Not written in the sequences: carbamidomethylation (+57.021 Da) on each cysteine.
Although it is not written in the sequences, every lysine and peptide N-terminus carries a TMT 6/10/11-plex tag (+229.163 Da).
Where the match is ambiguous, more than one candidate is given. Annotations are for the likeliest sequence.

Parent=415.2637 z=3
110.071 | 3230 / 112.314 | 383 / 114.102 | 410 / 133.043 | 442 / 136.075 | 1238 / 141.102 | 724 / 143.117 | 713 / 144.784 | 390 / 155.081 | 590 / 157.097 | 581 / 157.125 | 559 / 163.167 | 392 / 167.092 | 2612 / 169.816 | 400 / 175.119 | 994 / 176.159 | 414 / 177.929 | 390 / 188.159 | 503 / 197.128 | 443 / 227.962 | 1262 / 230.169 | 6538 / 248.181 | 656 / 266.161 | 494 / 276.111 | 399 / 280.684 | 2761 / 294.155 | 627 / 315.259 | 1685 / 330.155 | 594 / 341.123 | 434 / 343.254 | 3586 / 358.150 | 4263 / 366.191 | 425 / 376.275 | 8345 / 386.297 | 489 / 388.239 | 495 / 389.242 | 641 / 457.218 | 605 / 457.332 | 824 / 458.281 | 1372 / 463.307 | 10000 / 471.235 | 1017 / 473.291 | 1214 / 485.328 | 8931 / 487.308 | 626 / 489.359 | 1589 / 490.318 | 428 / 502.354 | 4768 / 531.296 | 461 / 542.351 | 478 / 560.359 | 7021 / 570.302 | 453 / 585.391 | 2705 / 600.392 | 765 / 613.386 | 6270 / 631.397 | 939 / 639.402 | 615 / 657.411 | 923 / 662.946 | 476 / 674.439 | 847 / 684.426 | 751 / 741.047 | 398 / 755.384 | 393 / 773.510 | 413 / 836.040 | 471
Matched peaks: 230.169 [tag ion]; 280.684 [y3^2]; 315.259 [a1]; 343.254 [b1]; 376.275 [y1]; 386.297 [a2]; 457.332 [a3]; 463.307 [y2]; 485.328 [b3]; 542.351 [y3-18]; 560.359 [y3]; 585.391 [a4]; 613.386 [b4]; 631.397 [y4]; 684.426 [b5]
Possible sequences: {"IAAQAPSK": "confident, 99%"}
Modifications: only the fixed ones
Molecular formula: C50[13C]8H100N12[15N]2O15
Calculated mass: 1242.7702 Da
Precursor mass error: -0.7 ppm
Share of listed intensity explained: 58%
Bonds covered: 6 of 7
Protein match: Protein slender lobes (sle, Q8INM3)
Position in protein: 1215-1222
Protein's organism: Drosophila melanogaster
Neutral mass: 1242.769 Da
Residues whose order the peaks leave open: none

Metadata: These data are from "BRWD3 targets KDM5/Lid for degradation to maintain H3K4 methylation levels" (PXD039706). The sample originates from Drosophila melanogaster. Sample conditions: material: embryos; time: 18-24 h after egg laying; extract: anti-HA immunoprecipitation; mixed conditions: BRWD3-HA IP and Oregon-R control IP, 3 replicates each. The digesting enzyme was trypsin. The peptide ions were fragmented by HCD; the mass spectrometer was Orbitrap Fusion.